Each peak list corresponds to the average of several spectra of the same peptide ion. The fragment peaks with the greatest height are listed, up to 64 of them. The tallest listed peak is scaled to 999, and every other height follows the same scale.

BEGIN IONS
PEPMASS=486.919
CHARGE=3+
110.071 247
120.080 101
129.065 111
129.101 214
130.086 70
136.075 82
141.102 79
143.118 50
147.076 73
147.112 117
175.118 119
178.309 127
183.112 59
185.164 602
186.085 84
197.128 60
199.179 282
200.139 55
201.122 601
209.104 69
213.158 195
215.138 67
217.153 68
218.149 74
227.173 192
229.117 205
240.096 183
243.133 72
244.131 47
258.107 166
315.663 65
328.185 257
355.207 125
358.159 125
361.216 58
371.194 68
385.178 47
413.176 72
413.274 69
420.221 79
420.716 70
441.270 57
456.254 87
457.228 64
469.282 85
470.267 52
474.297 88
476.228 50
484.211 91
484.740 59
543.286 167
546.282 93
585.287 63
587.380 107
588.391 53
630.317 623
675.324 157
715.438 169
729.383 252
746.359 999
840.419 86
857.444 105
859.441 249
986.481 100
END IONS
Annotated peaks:
ion	m/z
y1	147.112
y2	218.149
y3	355.207
y4	456.254
y5	543.286
y6	630.317
y6++	315.663
y7	729.383
y8	857.444
y9	986.481
b2	213.158
b3	328.185
y1-H2O	129.101
y1-NH3	130.086
y2-H2O	200.139
y2-NH3	201.122
y8-NH3	840.419
y8-H2O++	420.221
y8-NH3++	420.716
y9-H2O++	484.740
a2	185.164
int. HA	209.104
int. EQ-H2O	240.096
int. EQ	258.107
int. SSTH	413.176
immonium H	110.071
Candidates:
* LVDI(diox)EQVSSTHAK [99%]
Mods: dioxidation on I4
Theoretical neutral mass: 1457.7362 Da
Explained intensity: 51%
Cleavages seen: 11 of 12
Protein match: DNA-directed RNA polymerase subunit alpha (rpoA, P0A7Z4)
Protein positions: 13-25
Residues the ladder does not order: L1-V2

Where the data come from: The sample material stems from Escherichia coli. MS/MS fragmentation: HCD.